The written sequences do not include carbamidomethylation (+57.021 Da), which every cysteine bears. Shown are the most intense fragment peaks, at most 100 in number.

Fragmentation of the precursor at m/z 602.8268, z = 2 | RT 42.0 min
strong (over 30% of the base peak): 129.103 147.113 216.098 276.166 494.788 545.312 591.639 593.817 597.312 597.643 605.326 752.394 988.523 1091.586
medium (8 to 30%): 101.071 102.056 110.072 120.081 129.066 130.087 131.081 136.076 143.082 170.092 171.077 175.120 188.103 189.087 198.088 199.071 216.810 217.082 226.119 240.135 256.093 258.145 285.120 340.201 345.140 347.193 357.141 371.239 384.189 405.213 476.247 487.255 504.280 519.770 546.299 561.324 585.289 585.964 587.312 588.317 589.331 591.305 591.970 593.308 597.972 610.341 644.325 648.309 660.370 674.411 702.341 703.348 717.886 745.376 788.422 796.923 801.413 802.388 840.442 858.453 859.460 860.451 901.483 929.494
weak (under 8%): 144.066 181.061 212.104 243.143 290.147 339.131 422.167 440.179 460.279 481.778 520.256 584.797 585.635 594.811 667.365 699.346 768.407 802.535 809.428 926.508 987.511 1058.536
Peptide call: DTGEKLTIAEK
Estimated confidence: near certain
Modified residues: none | Theoretical neutral mass: 1203.6347 Da | Bonds covered: 8 of 10 | Protein: Bifunctional glutamate/proline--tRNA ligase (Eprs1, Q8CGC7) | Residues: 1385-1395 | Taxon: Mus musculus | Observed mass: 1203.639 Da | Stretches of unproven order: G3-K5
Assigned peaks:
* 129.103 = y1-18
* 545.312 = y10(2+)
* 147.113 = y1
* 593.817 = prec-18(2+)
* 494.788 = y9(2+)
* 840.442 = b8-18
* 347.193 = y3
* 130.087 = y1-17
* 189.087 = a2
* 674.411 = y6
* 258.145 = y2-18
* 199.071 = b2-18
* 217.082 = b2
* 561.324 = y5
* 102.056 = immonium E
* 256.093 = b3-18
* 858.453 = b8
* 929.494 = b9
* 644.325 = b6
* 745.376 = b7
* 460.279 = y4
* 1058.536 = b10
Likely also present: TNEAQAIETAR, charge 2, m/z 602.30; its peaks: y1 175.120, b2 216.098, b3 345.140, y4 476.247, y5 589.331, y6 660.370, y7 788.422, y8 859.460

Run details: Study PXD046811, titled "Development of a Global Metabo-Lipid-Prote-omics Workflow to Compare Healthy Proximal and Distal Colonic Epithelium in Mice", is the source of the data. Sample organism: Mus musculus. The sample: genotype: wild type; health: healthy. Protease: trypsin. Tandem mass spectra were obtained on Q Exactive HF-X by means of HCD fragmentation.